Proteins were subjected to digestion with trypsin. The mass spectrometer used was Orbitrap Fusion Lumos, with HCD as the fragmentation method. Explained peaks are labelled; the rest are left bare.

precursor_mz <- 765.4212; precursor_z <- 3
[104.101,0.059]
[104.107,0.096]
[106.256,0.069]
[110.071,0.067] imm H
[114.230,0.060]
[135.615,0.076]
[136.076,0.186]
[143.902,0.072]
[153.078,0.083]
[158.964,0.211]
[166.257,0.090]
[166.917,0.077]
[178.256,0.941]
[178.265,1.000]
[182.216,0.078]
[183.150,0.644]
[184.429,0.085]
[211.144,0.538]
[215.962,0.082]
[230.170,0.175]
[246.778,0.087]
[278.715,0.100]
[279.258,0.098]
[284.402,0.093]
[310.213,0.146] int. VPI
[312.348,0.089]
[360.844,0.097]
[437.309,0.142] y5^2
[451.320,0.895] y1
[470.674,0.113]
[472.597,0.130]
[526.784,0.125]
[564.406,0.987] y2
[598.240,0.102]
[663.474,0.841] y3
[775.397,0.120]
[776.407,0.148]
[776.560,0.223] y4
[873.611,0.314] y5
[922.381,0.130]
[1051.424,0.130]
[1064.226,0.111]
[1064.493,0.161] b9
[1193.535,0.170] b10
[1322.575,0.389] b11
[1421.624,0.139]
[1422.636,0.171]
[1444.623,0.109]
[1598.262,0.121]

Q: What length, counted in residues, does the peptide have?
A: The peptide has 17 residues.

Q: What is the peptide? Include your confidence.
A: {"ASITFEHMFEEVPIVIK(tmtpro)": "very strong"}

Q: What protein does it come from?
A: Eukaryotic translation initiation factor 3 subunit H (Eif3h, Q91WK2), residues 190 to 206.

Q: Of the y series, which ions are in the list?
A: y1, y2, y3, y4 and y5.